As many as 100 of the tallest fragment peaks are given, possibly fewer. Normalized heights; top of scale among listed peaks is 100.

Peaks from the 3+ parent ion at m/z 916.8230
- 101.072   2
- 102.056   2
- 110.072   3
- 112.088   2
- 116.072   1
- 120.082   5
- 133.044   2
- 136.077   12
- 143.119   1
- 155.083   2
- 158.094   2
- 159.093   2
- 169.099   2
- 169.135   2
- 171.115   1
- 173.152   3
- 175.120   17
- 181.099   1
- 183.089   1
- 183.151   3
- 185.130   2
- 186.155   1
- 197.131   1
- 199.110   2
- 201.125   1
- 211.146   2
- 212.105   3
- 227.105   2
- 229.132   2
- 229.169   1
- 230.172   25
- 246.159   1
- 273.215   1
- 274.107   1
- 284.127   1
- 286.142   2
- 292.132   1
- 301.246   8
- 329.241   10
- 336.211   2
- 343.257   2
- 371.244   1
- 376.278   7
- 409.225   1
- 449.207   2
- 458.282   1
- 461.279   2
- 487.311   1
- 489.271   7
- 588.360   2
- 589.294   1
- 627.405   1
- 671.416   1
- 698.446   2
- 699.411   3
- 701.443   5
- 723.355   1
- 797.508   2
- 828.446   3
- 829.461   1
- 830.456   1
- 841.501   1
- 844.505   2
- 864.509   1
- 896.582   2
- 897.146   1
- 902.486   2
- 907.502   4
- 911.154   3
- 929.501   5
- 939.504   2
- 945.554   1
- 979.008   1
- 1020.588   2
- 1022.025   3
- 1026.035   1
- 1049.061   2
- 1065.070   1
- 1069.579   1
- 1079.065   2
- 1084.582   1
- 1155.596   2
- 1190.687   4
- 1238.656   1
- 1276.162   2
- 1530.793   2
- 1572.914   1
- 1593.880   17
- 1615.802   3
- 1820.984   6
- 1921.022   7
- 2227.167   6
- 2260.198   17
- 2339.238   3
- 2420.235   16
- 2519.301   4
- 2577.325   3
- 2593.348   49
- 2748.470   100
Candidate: none found
Measured neutral mass: 2747.447 Da

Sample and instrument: Material from Cupriavidus necator H16 was analysed. The study examines how Cupriavidus necator H16 responds to nitrogen limitation, which induces PHA bioplastic production. Cells were grown 48 h in minimal gluconate medium with full or limited ammonium. They were compared by expression proteomics and by TMT-labelled thermal proteome profiling of intact cells across a heat gradient. The sample: strain: H16; material: cells. Proteins were digested with trypsin. Measurements were performed with Q Exactive as the instrument. Charge deconvolution was applied to those fragments whose charge was readable.